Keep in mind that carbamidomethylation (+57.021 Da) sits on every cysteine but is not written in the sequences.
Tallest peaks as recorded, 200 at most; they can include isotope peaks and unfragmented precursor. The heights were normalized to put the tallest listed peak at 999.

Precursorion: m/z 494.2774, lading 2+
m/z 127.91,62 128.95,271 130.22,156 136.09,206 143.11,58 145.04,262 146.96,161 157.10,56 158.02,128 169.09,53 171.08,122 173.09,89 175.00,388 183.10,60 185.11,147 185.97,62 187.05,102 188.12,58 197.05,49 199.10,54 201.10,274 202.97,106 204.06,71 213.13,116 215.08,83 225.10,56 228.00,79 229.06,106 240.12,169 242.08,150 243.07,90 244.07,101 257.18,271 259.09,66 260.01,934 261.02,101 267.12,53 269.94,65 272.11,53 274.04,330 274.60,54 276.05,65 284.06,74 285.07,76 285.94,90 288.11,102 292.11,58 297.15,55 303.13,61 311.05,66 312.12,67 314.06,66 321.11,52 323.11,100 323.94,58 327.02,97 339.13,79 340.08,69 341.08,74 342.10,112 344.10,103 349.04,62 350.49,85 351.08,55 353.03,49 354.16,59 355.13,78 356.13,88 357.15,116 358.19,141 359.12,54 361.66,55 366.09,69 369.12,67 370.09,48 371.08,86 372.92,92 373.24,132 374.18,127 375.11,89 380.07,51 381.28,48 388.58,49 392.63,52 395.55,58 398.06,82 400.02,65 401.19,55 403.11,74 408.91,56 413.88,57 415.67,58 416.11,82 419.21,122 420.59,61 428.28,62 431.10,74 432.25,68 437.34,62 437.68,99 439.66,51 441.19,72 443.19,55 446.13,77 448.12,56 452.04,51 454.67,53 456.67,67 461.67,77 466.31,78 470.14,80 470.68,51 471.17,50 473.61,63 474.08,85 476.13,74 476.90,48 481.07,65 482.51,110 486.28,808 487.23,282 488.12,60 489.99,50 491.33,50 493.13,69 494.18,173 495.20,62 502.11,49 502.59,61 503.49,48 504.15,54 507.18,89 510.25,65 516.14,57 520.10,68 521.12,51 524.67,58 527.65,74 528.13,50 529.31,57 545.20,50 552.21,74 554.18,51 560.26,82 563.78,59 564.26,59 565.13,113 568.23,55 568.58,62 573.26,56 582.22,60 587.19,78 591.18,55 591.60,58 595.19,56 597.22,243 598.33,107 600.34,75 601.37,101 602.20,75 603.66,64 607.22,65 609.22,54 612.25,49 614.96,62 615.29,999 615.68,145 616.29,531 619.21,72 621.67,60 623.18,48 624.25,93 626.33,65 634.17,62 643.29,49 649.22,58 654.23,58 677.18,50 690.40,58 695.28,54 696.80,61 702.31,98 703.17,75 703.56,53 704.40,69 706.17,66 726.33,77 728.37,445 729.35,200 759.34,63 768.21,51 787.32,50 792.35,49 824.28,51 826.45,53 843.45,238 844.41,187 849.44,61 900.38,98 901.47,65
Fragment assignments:
- 145.04: b2
- 158.02: y1-NH3
- 175.00: y1
- 242.08: b3-H2O
- 260.01: b3
- 274.04: y2
- 373.24: y3
- 486.28: y4
- 487.23: y4 13C
- 597.22: b6-H2O
- 615.29: y5
- 728.37: y6
- 729.35: y6 13C
- 843.45: y7
- 900.38: y8
- 901.47: y8 13C
Peptide call: SGDLELVVR
How sure: 99%
Chemical formula: C42H74N12O15
Calculated mass: 986.5397 Da
Precursor mass error: +0.6 ppm
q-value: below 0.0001
Protein's organism: Trichodesmium erythraeum
Observed mass: 986.540 Da
Residues the ladder does not order: none

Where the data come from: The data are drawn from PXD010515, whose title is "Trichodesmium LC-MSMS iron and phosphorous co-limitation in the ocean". The biological material was derived from Trichodesmium erythraeum IMS101. Sample details: strain: IMS101. Cleavage enzyme: trypsin. Source instrument: Orbitrap Fusion. MS2 resolution: low (0.5 m/z tolerance).